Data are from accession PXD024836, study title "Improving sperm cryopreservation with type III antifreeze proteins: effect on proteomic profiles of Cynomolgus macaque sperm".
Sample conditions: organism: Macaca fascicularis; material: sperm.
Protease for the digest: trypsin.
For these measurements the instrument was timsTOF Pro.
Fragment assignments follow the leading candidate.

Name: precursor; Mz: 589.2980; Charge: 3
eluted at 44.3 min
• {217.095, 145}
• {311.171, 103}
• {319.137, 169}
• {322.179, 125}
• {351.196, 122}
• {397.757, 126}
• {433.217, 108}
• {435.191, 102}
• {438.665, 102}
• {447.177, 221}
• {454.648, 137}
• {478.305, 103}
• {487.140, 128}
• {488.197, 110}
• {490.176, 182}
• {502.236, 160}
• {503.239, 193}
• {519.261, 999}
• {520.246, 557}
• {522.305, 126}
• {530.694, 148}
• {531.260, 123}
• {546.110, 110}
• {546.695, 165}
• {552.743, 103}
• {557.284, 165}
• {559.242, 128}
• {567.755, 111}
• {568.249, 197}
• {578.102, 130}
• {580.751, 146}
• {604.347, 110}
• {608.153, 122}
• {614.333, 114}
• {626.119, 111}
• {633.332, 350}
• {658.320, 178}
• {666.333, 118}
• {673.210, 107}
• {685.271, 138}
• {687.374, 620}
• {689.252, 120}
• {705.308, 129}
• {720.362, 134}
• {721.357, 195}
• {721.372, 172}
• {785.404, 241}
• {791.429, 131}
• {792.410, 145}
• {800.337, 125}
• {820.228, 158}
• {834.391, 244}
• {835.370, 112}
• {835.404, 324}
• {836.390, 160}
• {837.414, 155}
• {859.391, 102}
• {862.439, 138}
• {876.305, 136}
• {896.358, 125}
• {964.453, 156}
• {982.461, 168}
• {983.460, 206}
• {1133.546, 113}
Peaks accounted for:
  322.18 y2 +FR
  520.25 y4 +N(-nh3)T
  633.33 y5 +L
  720.36 y6 +S
  835.40 y7 +D
  982.46 y8 +F
  687.37 b6
  1133.55 b10
  502.24 y4-H2O
  964.45 y8-H2O
  531.26 y9-H2O++
  983.46 y8 13C
Best match: YGQKPLPFDSLN(-nh3)TFR - 40%